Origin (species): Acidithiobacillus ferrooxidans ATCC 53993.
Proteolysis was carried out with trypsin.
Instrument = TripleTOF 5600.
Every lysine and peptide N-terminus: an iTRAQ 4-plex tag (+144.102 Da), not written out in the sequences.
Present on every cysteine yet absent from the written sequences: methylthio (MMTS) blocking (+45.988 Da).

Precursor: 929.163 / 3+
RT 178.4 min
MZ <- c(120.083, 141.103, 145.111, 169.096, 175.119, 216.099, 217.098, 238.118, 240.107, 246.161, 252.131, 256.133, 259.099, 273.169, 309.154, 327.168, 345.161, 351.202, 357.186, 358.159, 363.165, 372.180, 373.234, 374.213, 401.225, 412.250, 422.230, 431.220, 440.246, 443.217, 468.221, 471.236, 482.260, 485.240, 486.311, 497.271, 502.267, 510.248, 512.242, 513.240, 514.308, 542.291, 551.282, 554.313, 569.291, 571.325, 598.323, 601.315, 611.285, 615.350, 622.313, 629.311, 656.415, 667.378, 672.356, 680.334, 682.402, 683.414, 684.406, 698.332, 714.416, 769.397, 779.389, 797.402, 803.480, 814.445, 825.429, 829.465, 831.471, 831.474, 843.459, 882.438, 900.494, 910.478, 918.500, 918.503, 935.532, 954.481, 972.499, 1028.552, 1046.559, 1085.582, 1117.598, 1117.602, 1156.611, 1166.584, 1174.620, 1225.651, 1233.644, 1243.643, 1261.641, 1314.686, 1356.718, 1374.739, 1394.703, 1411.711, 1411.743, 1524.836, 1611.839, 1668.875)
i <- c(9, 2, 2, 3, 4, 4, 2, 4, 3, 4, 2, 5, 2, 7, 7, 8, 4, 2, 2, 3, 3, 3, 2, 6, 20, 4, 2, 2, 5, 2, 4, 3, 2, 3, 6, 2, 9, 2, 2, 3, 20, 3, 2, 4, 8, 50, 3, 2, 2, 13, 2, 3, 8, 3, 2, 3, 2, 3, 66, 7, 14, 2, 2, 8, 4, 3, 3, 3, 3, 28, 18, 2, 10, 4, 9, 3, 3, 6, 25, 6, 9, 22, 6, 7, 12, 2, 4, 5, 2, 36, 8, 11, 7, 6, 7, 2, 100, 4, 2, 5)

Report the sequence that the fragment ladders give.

The 3+ precursor at m/z 929.163 corresponds to a neutral mass of 2784.467 Da.

y series, reading in from the C-terminus, initial value water plus a proton (19.018):
y1 175.119: +156.101 = R
y3 374.213: +199.094 = a gap (could be A + Q, in either order)
y4 502.267: +128.054 = Q
y5 615.350: +113.083 = L/I
y6 714.416: +99.066 = V
y7 843.459: +129.043 = E
y8 972.499: +129.040 = E
y9 1085.582: +113.083 = L/I
y10 1156.611: +71.029 = A
y11 1243.643: +87.032 = S
y12 1314.686: +71.043 = A
y13 1411.743: +97.057 = P
y14 1524.836: +113.093 = L/I
y16 1668.875: +144.039 = a gap (could be G + S, in either order)
MH+ exceeds the last y ion by 1116.60, corresponding to a gap (residues unknown)

b ions, from the N-terminus, starting at a proton (1.007):
b1 273.169: +272.162 = Q with the terminal +144.10
b2 401.225: +128.056 = Q
b3 514.308: +113.083 = L/I
b4 571.325: +57.017 = G
b5 684.406: +113.081 = L/I
b6 831.474: +147.068 = F
b7 918.503: +87.029 = S
b8 1046.559: +128.056 = Q
b9 1117.602: +71.043 = A
b10 1174.620: +57.018 = G
b11 1261.641: +87.021 = S
b12 1374.739: +113.098 = L/I

Together the steps give QQLGLFSQAGSLPASALEEVLQ<gap 199.094>R, with each open stretch written as its mass. L is written for L/I.

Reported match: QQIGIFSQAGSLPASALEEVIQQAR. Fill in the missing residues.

QA accounts for the 199.094 gap (calc. 199.096).
Calculated mass 2784.489 Da; observed 2784.467 Da.

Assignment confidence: near certain, 99%
Peak assignments: {"175.119": "y1", "374.213": "y3", "502.267": "y4", "615.350": "y5", "714.416": "y6", "843.459": "y7", "422.230": "y7++", "972.499": "y8", "1085.582": "y9", "1156.611": "y10", "1243.643": "y11", "1314.686": "y12", "1411.743": "y13", "1524.836": "y14", "1611.839": "y15", "1668.875": "y16", "273.169": "b1", "401.225": "b2", "514.308": "b3", "571.325": "b4", "684.406": "b5", "831.474": "b6", "918.503": "b7", "1046.559": "b8", "1117.602": "b9", "1174.620": "b10", "1261.641": "b11", "1374.739": "b12", "357.186": "y3-NH3", "485.240": "y4-NH3", "598.323": "y5-NH3", "954.481": "y8-H2O", "1225.651": "y11-H2O", "1394.703": "y13-NH3", "497.271": "b3-NH3", "667.378": "b5-NH3", "814.445": "b6-NH3", "900.494": "b7-H2O", "1028.552": "b8-H2O", "1356.718": "b12-H2O", "373.234": "a2", "486.311": "a3", "656.415": "a5", "803.480": "a6", "169.096": "int PA", "358.159": "int EEV", "363.165": "int FSQ", "412.250": "int QIGI", "440.246": "int PASAL", "471.236": "int LEEV", "569.291": "int PASALE", "120.083": "Imm-F"}